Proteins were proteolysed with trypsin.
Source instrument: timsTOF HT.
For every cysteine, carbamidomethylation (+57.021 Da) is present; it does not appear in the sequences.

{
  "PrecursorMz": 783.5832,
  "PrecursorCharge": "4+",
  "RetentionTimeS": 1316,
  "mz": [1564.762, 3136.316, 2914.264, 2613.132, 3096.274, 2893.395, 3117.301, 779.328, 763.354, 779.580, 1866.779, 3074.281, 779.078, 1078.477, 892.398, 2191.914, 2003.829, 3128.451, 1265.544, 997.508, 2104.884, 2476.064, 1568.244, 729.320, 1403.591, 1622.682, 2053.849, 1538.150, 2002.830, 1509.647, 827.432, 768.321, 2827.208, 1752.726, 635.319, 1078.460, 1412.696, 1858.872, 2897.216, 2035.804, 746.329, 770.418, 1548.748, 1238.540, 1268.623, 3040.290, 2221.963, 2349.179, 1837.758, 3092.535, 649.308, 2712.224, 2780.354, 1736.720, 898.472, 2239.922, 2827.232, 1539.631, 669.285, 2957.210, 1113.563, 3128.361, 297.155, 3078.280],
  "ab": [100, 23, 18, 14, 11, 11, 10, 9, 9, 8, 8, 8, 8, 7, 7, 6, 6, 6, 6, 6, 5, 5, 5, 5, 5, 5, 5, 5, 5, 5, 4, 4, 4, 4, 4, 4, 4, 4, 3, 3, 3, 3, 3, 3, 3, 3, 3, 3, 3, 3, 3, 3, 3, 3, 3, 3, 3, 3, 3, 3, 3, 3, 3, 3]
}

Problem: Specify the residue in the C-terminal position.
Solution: Arginine [R].

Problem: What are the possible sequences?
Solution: {"GCSDVHNGISTHNENNTSEWENCKADR": "95%"}

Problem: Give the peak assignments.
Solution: 649.308 (y(5)), 729.320 (y(25) 4+), 746.329 (y(6)-NH3), 763.354 (y(6)), 779.078 (p-H2O 4+), 779.328 (p-NH3 4+), 779.580 (p-NH3 4+ isotope), 892.398 (y(7)), 1078.477 (y(8)), 1238.540 (y(21) 2+), 1265.544 (b(12)), 1509.647 (y(12)), 1622.682 (b(15)), 1736.720 (b(16)), 1752.726 (y(14)), 1837.758 (b(17)), 1866.779 (y(15)), 2003.829 (y(16)), 2035.804 (b(19)-H2O), 2053.849 (b(19)), 2104.884 (y(17)), 2191.914 (y(18)), 2239.922 (b(20)), 2476.064 (y(21)), 2613.132 (y(22)), 2712.224 (y(23)), 2827.208 (y(24)), 2897.216 (y(25)-NH3), 2914.264 (y(25)), 2957.210 (b(26)), 3074.281 (y(26))